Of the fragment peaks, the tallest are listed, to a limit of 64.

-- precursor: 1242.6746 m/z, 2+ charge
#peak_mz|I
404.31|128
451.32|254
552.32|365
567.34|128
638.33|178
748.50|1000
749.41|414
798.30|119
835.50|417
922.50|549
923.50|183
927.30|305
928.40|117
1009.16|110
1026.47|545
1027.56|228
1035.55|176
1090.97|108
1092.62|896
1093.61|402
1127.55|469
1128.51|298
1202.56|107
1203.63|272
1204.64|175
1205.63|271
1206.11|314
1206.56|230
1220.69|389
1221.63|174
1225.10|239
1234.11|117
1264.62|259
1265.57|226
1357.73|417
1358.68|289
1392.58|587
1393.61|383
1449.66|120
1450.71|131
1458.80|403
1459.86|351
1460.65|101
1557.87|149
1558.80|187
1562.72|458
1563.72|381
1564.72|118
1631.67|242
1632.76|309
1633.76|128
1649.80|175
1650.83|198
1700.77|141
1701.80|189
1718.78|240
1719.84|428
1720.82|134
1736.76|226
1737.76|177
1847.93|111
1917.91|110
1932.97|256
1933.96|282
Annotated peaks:
451.32	y1+
552.32	y2+
748.50	y4+
835.50	y5+
922.50	y6+
1035.55	y7+
1092.62	y8+
1220.69	y9+
1357.73	y10+
1458.80	y11+
1557.87	y12+
1917.91	y15+
404.31	b1+
567.34	b2+
638.33	b3+
798.30	b4+
927.30	b5+
1026.47	b6+
1127.55	b7+
1264.62	b8+
1392.58	b9+
1449.66	b10+
1562.72	b11+
1649.80	b12+
1736.76	b13+
1932.97	b15+
1203.63	y9-NH3+
1632.76	b12-NH3+
1718.78	b13-H2O+
749.41	y4+ isotope
923.50	y6+ isotope
928.40	b5+ isotope
1027.56	b6+ isotope
1093.61	y8+ isotope
1128.51	b7+ isotope
1204.64	y9-NH3+ isotope
1221.63	y9+ isotope
1265.57	b8+ isotope
1358.68	y10+ isotope
1393.61	b9+ isotope
1450.71	b10+ isotope
1459.86	y11+ isotope
1563.72	b11+ isotope
1633.76	b12-NH3+ isotope
1650.83	b12+ isotope
1737.76	b13+ isotope
1933.96	b15+ isotope
Best candidate: [TMTpro]-VYAC[Carbamidomethyl]EVTHQGLSSPVTK[TMTpro] - confident
Chemical formula: C97[13C]14H180N24[15N]4O33S
Monoisotopic mass: 2483.3339 Da
Explained intensity: 82%
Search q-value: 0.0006
Neutral mass: 2483.335 Da
Order not fixed by the main ion series: P14-V15

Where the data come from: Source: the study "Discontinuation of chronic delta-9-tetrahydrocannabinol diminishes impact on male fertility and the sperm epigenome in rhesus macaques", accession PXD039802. organism=Macaca mulatta. Experimental condition: run type: fraction series; material: seminal fluid; mixed conditions: pre-THC, moderate THC, heavy THC and post-discontinuation samples plus pooled reference. Protease for the digest: trypsin. Measured on Orbitrap Fusion. MS2 resolution: low (0.5 m/z tolerance).